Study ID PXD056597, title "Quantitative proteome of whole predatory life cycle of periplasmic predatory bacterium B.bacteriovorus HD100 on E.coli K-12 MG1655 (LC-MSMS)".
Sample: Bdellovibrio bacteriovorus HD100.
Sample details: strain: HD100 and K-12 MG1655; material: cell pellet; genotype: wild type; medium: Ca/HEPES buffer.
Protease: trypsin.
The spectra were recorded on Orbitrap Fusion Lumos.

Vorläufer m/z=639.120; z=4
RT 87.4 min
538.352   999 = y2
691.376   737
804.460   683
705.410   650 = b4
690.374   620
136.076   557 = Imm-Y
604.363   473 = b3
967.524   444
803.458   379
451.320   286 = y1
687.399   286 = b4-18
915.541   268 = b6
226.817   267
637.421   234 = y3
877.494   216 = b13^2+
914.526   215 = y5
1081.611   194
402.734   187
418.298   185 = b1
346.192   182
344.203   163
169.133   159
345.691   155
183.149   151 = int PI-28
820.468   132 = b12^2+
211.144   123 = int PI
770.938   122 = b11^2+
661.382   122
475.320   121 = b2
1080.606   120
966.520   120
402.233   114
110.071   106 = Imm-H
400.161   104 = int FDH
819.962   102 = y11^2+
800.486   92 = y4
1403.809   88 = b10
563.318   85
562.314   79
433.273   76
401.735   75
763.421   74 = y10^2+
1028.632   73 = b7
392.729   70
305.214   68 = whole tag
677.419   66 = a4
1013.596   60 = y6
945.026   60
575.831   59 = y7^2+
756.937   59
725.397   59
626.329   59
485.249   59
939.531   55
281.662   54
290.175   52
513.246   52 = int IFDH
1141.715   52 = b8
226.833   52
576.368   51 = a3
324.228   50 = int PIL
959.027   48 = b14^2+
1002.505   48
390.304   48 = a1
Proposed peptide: [+304.2071]-LGETPILIFDHVNYVSK[+304.2071]
P(correct): 99%
Runners-up: -
Formula: C107[13C]14H191N23[15N]4O32; Share of listed intensity explained: 53%; Bond coverage: 14 of 16; From protein: Uncharacterized conserved (Bd1075, Q6MNZ7); Organism: Bdellovibrio bacteriovorus; Order taken from the database: P5-I6, F9-D10